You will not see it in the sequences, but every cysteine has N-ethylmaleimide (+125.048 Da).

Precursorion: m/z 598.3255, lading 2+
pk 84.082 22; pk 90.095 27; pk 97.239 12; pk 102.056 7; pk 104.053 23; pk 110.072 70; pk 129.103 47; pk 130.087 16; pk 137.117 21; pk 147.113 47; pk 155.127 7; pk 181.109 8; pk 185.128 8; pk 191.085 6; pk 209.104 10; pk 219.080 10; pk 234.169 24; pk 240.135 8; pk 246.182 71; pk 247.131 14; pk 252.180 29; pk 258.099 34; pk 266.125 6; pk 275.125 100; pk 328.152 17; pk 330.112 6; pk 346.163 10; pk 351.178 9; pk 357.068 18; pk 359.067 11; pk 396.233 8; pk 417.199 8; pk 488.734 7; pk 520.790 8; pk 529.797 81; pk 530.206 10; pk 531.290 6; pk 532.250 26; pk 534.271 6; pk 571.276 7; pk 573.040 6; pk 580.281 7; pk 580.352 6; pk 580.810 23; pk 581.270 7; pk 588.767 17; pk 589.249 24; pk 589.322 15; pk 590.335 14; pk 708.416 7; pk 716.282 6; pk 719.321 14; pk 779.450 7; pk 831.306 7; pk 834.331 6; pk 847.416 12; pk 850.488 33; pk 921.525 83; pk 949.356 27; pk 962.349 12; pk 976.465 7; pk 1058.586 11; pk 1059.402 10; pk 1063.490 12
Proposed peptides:
1. HHAAAAAAVGSPK[+8.0142], 99%
Modifications: a heavy SILAC label on K13 | Formula: C45[13C]6H82N16[15N]2O15 | Bonds covered: 9 of 12 | Precursor neutral mass: 1194.636 Da
Annotated peaks: y1 155.13; y2 252.18; y4 396.23; y8 708.42; y9 779.45; y10 850.49; y11 921.53; y12 1058.59; y12^2+ 529.80; b2 275.13; b3 346.16; b4 417.20; b8^2+ 351.18; y1-H2O 137.12; y2-H2O 234.17; y12-H2O^2+ 520.79; b3-H2O 328.15; a2 247.13; p-H2O^2+ 589.32; int(HA-CO) 181.11; int(HA) 209.10; H immonium 110.07

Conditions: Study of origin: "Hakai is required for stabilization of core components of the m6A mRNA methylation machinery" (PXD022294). The sample was taken from Drosophila melanogaster. Sample details: strain: S2R+; material: cells; silac mix: Hakai knockdown (heavy) vs lacZ control knockdown (light), forward. Proteolysis was carried out with trypsin. Fragmentation: HCD; instrument: Q Exactive Plus.